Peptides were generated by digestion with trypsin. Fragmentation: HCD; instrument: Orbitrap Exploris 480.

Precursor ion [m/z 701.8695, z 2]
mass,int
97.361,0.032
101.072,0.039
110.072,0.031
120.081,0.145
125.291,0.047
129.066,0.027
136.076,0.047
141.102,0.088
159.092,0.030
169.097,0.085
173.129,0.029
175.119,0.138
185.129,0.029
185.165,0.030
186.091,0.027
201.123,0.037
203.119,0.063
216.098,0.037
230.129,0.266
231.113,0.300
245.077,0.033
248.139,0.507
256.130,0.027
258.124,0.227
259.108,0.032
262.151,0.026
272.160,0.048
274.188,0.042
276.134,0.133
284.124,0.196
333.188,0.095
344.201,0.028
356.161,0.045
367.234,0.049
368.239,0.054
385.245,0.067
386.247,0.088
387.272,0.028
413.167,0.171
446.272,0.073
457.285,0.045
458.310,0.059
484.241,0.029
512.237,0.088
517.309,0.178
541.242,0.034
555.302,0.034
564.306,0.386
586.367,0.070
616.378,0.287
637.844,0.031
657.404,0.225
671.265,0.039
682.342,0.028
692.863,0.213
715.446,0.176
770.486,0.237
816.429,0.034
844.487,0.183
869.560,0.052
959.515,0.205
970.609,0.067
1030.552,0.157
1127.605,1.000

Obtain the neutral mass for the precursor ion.
Taking the proton mass 1.00728 off the m/z and then multiplying by 2 gives 1401.724 Da.

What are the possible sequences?
QFPADEVVALASR
Probability correct: 99%
Not ruled out: none in contention

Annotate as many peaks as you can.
{"a1": 101.07, "immonium F": 120.08, "internal-PA-CO": 141.10, "internal-PA": 169.10, "y1": 175.12, "internal-AL": 185.13, "internal-DE": 245.08, "a2": 248.14, "b2-H2O": 258.12, "b2-NH3": 259.11, "y2": 262.15, "internal-LAS": 272.16, "b2": 276.13, "internal-PAD": 284.12, "y3": 333.19, "b3-NH3": 356.16, "internal-PADE": 413.17, "y4": 446.27, "internal-PADEV": 512.24, "y5": 517.31, "b5-H2O": 541.24, "y11-H2O(2+)": 555.30, "y11(2+)": 564.31, "y6": 616.38, "y12(2+)": 637.84, "b6-NH3": 671.27, "precursor-H2O(2+)": 692.86, "y7": 715.45, "y8": 844.49, "y9": 959.52, "y10": 1030.55, "y11": 1127.61}
Looks chimeric with: TNDEAGDGTTTATVLAQAIVR/3 at m/z 702.02, with b2 216.10, y2 274.19, y3 387.27, y4 458.31, y5 586.37, y6 657.40, y7 770.49, y8 869.56, y9 970.61